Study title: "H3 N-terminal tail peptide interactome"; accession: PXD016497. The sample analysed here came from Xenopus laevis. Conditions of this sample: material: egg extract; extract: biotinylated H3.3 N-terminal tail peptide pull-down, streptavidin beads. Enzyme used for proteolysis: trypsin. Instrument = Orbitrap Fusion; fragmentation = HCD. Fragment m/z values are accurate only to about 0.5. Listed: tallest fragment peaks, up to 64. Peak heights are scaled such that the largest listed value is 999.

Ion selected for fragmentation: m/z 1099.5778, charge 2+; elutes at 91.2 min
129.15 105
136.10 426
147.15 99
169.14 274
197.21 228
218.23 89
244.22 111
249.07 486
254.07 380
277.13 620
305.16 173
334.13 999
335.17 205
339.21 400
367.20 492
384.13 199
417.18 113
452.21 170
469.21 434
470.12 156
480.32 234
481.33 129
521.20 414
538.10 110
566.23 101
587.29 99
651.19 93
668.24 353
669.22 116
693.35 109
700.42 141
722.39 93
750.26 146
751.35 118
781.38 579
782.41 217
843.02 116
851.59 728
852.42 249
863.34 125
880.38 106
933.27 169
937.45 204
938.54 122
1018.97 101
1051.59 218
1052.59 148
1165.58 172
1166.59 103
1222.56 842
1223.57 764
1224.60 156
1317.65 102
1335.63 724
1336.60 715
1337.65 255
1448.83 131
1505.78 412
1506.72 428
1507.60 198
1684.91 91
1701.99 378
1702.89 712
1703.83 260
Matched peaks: y1 +K 147.15; y2 +A 218.23; y3 +S 305.16; y5 +SE 521.20; y6 +F 668.24; y7 +L 781.38; y8 +V 880.38; y9 +G 937.45; y10 +N 1051.59; y11 +N 1165.58; y12 +G 1222.56; y13 +I 1335.63; y14 +I 1448.83; y15 +G 1505.78; y17 +PV 1701.99; y17^2 851.59; y18^2 +Y 933.27; b2 +IY 277.13; b3 +G 334.13; b6 +YPV 693.35; b7 +G 750.26; b8 +I 863.34; y1-H2O 129.15; y4-NH3 417.18; y6-NH3 651.19; y13-H2O 1317.65; y17-NH3 1684.91; a2 249.07; a4 469.21; a5 566.23; a7 722.39; Y immonium 136.10; y6 M+1 669.22; y7 M+1 782.41; y9 M+1 938.54; y10 M+1 1052.59; y11 M+1 1166.59; y12 M+1 1223.57; y13 M+1 1336.60; y15 M+1 1506.72
Rank 1: IYGYPVGIIGNNGVLFSESAK (99%)
Modified residues: none
Chemical formula: C102H156N24O30
Calculated mass: 2197.1419 Da
Intensity explained: 69%
Observed mass: 2197.141 Da
Order taken from the database: I1-Y2, P5-V6, S17-E18